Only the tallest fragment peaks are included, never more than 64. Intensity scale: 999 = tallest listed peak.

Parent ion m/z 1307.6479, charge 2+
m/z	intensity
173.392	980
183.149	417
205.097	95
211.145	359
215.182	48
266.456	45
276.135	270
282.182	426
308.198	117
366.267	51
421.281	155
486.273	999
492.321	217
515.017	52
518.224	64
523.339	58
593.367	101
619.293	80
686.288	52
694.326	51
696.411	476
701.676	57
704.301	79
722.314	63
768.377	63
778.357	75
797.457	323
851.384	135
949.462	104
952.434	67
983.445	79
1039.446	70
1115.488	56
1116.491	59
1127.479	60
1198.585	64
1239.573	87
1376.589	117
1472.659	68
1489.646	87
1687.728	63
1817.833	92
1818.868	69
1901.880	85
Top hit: SYSPTWFTYNELSQITPLPIAW
Estimated confidence: probable, 90%
Competing matches: none
Calculated mass: 2613.2791 Da; Error: +0.8 ppm; Backbone bonds with an ion: 7 of 21; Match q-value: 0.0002; Protein: Periplasmic oligopeptide-binding protein (oppA, A0A0D8FXN5); Residues: 191-212; Organism: Ferrimicrobium acidiphilum; Measured neutral mass: 2613.281 Da
Labelled peaks: 486.273 (y4), 696.411 (y6), 282.182 (int. PIA), 183.149 (int. PL-CO), 211.145 (int. PL), 797.457 (y7), 276.135 (y2), 492.321 (int. PLPIA), 421.281 (int. PLPI), 851.384 (b7-H2O), 1376.589 (b11), 308.198 (int. PLP), 205.097 (y1), 1817.833 (b15), 1901.880 (b16-NH3), 704.301 (b6-H2O), 952.434 (b8-H2O), 518.224 (b5-H2O), 1687.728 (b14-NH3), 722.314 (b6), 1116.491 (b9-H2O 13C), 1115.488 (b9-H2O), 694.326 (a6)

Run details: Taxonomy: Ferrimicrobium acidiphilum DSM 19497. Sample conditions: run type: fraction series; strain: DSM 19497; material: cells; fraction: basic reverse phase fraction 05. Enzyme used for proteolysis: trypsin. The instrument was Orbitrap Fusion, and the fragmentation method was HCD.